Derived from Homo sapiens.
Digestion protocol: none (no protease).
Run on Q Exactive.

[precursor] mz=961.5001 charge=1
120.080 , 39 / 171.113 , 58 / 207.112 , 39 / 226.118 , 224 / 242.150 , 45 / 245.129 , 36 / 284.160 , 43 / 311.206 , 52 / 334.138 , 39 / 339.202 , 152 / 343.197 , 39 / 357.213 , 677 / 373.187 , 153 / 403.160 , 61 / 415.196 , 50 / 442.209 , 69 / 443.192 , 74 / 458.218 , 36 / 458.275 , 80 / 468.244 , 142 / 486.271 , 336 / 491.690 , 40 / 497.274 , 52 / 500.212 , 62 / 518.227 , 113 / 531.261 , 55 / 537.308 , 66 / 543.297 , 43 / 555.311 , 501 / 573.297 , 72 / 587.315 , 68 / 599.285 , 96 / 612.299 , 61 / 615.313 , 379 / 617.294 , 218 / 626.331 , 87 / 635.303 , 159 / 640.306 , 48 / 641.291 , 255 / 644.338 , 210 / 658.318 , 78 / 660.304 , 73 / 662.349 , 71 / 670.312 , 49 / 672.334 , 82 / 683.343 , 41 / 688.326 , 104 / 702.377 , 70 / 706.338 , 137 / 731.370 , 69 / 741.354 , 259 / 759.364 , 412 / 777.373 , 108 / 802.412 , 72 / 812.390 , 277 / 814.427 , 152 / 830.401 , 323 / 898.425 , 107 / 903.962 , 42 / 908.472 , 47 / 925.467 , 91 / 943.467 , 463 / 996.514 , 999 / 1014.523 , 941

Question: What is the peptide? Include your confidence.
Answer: FPQIEGSAL
Probability correct: 0.99

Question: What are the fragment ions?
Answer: b7 at 759.364; b5 at 615.313; b4 at 486.271; b8 at 830.401; b8-H2O at 812.390; b7-H2O at 741.354; a6 at 644.338; b3 at 373.187; int(PQI) at 339.202; y8 at 814.427; int(PQIE) at 468.244; b6 at 672.334; a4 at 458.275; a8 at 802.412; a7 at 731.370; a5 at 587.315; int(PQIEGS) at 612.299; imm F at 120.080; y5-H2O at 458.218; b2 at 245.129

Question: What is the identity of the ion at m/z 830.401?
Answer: Assignment for m/z 830.401: b8, i.e. the first 8 residues (FPQIEGSA), charge 1+.

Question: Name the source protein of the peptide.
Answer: Cysteine protease ATG4C (ATG4C, Q96DT6), residues 95 to 103.

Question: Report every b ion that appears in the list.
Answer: b2, b3, b4, b5, b6, b7 and b8.